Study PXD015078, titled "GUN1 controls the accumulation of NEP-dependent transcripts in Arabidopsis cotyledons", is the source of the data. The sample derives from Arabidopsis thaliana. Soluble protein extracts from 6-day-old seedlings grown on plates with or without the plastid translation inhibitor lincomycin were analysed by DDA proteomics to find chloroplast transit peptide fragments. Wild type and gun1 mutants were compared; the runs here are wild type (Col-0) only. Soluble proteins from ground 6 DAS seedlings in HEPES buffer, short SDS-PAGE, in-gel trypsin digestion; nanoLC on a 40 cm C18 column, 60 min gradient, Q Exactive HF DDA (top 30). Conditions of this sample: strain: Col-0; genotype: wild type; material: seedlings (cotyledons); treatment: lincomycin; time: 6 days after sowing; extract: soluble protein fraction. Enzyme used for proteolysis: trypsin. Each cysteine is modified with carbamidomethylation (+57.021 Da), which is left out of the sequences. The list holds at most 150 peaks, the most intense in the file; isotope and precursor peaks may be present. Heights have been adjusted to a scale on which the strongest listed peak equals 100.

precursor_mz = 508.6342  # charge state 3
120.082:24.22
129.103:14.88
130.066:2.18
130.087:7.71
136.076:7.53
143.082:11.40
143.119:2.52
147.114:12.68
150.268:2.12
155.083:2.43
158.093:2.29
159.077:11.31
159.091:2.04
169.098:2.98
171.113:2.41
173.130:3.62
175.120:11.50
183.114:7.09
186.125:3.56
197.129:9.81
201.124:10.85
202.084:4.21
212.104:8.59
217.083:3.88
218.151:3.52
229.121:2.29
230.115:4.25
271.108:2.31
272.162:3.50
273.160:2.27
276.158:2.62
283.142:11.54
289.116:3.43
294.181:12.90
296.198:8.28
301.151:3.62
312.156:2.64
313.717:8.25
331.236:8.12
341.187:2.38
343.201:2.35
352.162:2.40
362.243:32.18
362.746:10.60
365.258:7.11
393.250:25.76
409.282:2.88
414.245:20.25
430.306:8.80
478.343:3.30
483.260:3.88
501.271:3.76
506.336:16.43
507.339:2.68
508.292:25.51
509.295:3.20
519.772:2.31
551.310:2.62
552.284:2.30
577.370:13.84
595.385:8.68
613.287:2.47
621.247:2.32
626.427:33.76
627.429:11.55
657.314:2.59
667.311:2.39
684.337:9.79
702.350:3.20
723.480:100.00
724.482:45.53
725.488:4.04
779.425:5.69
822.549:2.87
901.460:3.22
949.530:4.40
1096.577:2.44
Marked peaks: y1+ = 147.114, y2+ = 218.151, y3+ = 331.236, y4+ = 430.306, y6+ = 626.427, y6++ = 313.717, y7+ = 723.480, y7++ = 362.243, y8+ = 822.549, b2+ = 143.082, b3+ = 230.115, b4+ = 301.151, b6+ = 501.271, b8+ = 702.350, y1-H2O+ = 129.103, y1-NH3+ = 130.087, y2-NH3+ = 201.124, b3-H2O+ = 212.104, b4-H2O+ = 283.142, b6-H2O+ = 483.260, b8-H2O+ = 684.337, internal-AS = 159.077, internal-VP = 197.129, internal-SN = 202.084, internal-SAL = 272.162, internal-SSN = 289.116, internal-VPP = 294.181, internal-PVV = 296.198, internal-ASAL = 343.201, internal-VPPV = 393.250, internal-PVVL = 409.282, internal-PPVVL = 506.336, internal-PPVVLA = 577.370, y7++ iso1 = 362.746, internal-PPVVL iso1 = 507.339, y6+ iso1 = 627.429, y7+ iso1 = 724.482, y7+ iso2 = 725.488
Proposed peptides:
- AASALSSNVPPVVLAK [confident]
PTMs: none
Share of listed intensity explained: 71%
Bonds covered: 11 of 15
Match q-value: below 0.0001
Measured neutral mass: 1522.881 Da
Residues the ladder does not order: L5-S6, S7-N8, P11-V12